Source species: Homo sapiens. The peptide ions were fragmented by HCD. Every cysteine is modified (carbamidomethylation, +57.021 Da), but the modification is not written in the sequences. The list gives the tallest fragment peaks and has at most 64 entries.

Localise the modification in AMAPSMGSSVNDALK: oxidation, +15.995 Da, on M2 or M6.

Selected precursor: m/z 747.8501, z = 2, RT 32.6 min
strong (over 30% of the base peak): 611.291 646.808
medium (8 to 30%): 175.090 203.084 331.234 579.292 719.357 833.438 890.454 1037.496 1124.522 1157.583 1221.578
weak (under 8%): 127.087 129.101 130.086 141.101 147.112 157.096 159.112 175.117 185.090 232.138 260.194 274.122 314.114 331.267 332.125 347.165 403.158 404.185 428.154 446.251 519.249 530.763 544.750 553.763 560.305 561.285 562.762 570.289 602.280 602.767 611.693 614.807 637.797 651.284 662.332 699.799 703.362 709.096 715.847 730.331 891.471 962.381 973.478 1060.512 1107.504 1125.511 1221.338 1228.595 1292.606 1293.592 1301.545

The site is M6: AMAPSM(ox)GSSVNDALK. b2+ at 203.084, y12++ at 611.291 and y13++ at 646.808 can be matched with the modification on M6, but not with it on M2.

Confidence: 99%
Interpreted peaks: 129.101 = y1-H2O+, 130.086 = y1-NH3+, 147.112 = y1+, 157.096 = int PS-CO, 175.090 = a2+, 185.090 = int PS, 203.084 = b2+, 260.194 = y2+, 274.122 = b3+, 314.114 = int PSM(ox)-H2O, 331.234 = y3+, 332.125 = int PSM(ox), 519.249 = y10++, 530.763 = y11-CH4SO++, 553.763 = y11-H2O++, 560.305 = y5+, 562.762 = y11++, 579.292 = y12-CH4SO++, 602.280 = y12-H2O++, 611.291 = y12++, 614.807 = y13-CH4SO++, 637.797 = y13-H2O++, 646.808 = y13++, 715.847 = prec-CH4SO++, 833.438 = y8+, 890.454 = y9+, 1037.496 = y10+, 1107.504 = y11-NH3+, 1124.522 = y11+, 1157.583 = y12-CH4SO+, 1221.578 = y12+, 1292.606 = y13+